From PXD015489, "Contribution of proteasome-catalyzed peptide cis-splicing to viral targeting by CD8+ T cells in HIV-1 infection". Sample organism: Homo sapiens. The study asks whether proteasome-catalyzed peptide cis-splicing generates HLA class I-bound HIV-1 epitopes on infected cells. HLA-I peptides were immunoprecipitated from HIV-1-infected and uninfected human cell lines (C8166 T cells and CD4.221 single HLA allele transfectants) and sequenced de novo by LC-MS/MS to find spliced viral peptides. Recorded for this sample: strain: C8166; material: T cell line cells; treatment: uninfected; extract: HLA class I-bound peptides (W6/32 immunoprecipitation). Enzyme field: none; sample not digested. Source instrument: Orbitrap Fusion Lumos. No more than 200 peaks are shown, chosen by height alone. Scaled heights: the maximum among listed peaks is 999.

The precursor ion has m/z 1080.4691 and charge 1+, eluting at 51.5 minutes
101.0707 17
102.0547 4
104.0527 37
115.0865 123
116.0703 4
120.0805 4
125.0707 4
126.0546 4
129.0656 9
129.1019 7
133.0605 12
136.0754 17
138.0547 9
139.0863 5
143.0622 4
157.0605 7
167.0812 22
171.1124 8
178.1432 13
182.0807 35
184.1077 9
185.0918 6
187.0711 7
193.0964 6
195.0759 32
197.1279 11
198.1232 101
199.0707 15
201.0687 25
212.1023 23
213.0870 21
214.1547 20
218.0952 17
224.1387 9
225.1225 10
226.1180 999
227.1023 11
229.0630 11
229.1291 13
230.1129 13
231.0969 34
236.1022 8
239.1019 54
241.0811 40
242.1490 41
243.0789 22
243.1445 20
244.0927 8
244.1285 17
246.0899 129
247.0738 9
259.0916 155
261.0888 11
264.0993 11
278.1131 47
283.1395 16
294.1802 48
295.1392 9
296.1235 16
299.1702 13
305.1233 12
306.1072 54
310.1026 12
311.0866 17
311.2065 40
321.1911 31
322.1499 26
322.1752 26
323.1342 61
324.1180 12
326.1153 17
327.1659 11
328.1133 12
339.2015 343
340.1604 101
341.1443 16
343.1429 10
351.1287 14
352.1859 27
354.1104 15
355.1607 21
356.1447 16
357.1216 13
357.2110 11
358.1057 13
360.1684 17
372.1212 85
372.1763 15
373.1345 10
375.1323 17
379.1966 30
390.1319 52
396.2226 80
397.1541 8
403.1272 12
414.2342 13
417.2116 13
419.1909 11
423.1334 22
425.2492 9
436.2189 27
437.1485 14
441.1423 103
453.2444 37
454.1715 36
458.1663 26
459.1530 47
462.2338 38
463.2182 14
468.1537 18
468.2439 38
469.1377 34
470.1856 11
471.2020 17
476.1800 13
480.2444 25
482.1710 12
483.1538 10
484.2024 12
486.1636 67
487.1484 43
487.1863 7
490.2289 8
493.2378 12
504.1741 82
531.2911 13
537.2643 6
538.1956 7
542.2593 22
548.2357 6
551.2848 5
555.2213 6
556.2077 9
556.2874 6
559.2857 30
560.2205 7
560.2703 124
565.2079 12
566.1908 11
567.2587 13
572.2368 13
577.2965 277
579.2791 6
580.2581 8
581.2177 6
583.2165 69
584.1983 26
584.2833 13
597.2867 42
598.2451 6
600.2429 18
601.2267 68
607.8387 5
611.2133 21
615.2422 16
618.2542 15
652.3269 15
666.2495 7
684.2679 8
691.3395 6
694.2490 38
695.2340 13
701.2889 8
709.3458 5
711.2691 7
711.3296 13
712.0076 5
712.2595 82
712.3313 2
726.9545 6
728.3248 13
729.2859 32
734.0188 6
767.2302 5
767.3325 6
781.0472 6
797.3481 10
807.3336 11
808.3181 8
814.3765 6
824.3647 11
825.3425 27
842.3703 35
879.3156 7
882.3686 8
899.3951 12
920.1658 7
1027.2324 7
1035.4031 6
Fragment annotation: 101.0707 (imm(Q)) | 102.0547 (a1) | 104.0527 (imm(M)) | 136.0754 (imm(Y)) | 182.0807 (y1) | 231.0969 (a2) | 239.1019 (y2) | 259.0916 (b2) | 299.1702 (QLG internal) | 339.2015 (PQL internal) | 340.1604 (NPQ internal) | 343.1429 (MNP internal) | 352.1859 (y3) | 357.1216 (EMN-H2O internal) | 375.1323 (EMN internal) | 390.1319 (b3) | 396.2226 (PQLG internal) | 453.2444 (NPQL internal) | 462.2338 (y4-H2O) | 463.2182 (y4-NH3) | 471.2020 (MNPQ internal) | 476.1800 (a4) | 480.2444 (y4) | 486.1636 (b4-H2O) | 487.1484 (b4-NH3) | 504.1741 (b4) | 560.2703 (y5-NH3) | 577.2965 (y5) | 583.2165 (b5-H2O) | 584.1983 (b5-NH3) | 601.2267 (b5) | 691.3395 (y6) | 701.2889 (a6) | 711.2691 (b6-H2O) | 712.2595 (b6-NH3) | 729.2859 (b6) | 814.3765 (a7) | 824.3647 (b7-H2O) | 825.3425 (b7-NH3) | 842.3703 (b7) | 882.3686 (b8-NH3) | 899.3951 (b8)
Best candidate: EEMNPQLGY [almost certain, 99%]
Chemical formula: C46H69N11O17S
Precursor mass error: +2.3 ppm
Intensity explained: 37%
Bonds covered: 7 of 8
From protein: E3 ubiquitin-protein ligase UBR3 (UBR3, Q6ZT12)
Residues: 1514-1522